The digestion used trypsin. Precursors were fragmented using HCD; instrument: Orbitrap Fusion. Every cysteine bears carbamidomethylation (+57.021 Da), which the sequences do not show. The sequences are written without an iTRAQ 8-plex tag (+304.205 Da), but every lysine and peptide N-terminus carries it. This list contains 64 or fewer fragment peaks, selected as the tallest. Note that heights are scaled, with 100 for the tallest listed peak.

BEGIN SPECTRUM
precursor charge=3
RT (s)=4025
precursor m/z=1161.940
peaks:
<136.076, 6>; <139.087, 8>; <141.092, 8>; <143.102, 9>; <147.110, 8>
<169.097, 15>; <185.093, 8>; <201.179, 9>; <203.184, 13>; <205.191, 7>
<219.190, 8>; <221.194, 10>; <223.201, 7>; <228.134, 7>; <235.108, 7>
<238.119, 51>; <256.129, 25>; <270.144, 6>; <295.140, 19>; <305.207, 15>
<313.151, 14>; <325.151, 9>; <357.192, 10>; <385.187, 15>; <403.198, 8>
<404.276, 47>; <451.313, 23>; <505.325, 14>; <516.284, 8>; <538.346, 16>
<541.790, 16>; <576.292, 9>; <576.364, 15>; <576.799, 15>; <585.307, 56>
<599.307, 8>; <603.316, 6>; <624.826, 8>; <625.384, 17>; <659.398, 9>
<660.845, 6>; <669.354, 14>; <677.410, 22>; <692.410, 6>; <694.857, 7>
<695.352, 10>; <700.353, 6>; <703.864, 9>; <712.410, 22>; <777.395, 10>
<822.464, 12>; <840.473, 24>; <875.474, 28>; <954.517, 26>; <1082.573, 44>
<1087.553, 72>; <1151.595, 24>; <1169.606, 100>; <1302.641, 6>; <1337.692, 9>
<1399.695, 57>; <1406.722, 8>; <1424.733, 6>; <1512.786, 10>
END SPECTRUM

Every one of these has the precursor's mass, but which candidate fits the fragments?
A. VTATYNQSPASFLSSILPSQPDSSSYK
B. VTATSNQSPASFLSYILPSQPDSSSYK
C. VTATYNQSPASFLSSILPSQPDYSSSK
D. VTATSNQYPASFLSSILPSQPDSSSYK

C, VTATYNQSPASFLSSILPSQPDYSSSK.

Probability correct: 99%
Matched peaks: 451.313 is y1, 538.346 is y2, 625.384 is y3, 712.410 is y4, 875.474 is y5, 1087.553 is y7, 1302.641 is y9, 1399.695 is y10, 700.353 is y10 2+, 1512.786 is y11, 404.276 is b1, 505.325 is b2, 576.364 is b3, 677.410 is b4, 840.473 is b5, 954.517 is b6, 1082.573 is b7, 1169.606 is b8, 1337.692 is b10, 1424.733 is b11, 599.307 is y8-H2O 2+, 659.398 is b4-H2O, 822.464 is b5-H2O, 1151.595 is b8-H2O, 1406.722 is b11-H2O, 169.097 is internal-PA, 185.093 is internal-SP, 235.108 is internal-SF, 238.119 is internal-SPA-H2O, 256.129 is internal-SPA, 295.140 is internal-QSP-H2O, 313.151 is internal-QSP, 403.198 is internal-PASF, 136.076 is Y immonium